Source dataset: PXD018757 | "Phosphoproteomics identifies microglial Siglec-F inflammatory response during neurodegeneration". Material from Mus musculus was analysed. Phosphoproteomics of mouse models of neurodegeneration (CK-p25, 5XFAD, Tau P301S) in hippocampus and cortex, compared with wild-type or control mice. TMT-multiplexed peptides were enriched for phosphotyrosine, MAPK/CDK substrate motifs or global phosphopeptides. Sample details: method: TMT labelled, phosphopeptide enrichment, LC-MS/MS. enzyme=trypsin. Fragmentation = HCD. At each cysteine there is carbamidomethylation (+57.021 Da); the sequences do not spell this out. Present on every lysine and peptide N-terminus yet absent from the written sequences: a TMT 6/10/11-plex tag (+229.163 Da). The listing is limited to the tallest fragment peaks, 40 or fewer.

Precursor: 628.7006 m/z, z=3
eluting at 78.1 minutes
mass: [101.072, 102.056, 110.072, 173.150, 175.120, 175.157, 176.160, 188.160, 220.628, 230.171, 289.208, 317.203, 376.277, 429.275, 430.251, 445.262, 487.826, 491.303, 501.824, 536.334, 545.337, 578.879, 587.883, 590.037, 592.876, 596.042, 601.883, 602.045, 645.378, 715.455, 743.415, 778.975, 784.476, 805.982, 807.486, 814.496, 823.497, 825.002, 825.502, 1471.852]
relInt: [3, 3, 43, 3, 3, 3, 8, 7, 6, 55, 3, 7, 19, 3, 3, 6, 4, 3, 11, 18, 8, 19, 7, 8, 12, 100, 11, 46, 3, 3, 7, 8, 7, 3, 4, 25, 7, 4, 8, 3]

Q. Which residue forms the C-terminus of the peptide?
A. It is lysine (K).

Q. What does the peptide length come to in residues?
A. It contains 10 residues.

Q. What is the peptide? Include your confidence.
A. SQSLKS[Phospho]IPEK 0.99

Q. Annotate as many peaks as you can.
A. {"parent-H3PO4+++": 596.042, "tag ion": 230.171, "y1": 376.277, "b6-H3PO4++": 536.334, "b7-H3PO4++": 592.876, "b5++": 501.824, "b1": 317.203, "y5-H3PO4": 784.476, "b2": 445.262, "b4": 645.378, "y4": 715.455, "imm(E)": 102.056, "a1": 289.208, "imm(Q)": 101.072}

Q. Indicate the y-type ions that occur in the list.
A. y1 and y4.

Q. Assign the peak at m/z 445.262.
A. mz=445.262; ion=b2; description=the first 2 residues (SQ), charge 1+

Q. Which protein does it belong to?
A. Volume-regulated anion channel subunit LRRC8C (Lrrc8c, Q8R502), residues 210 to 219.

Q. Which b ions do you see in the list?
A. b1, b2, b4 and b5.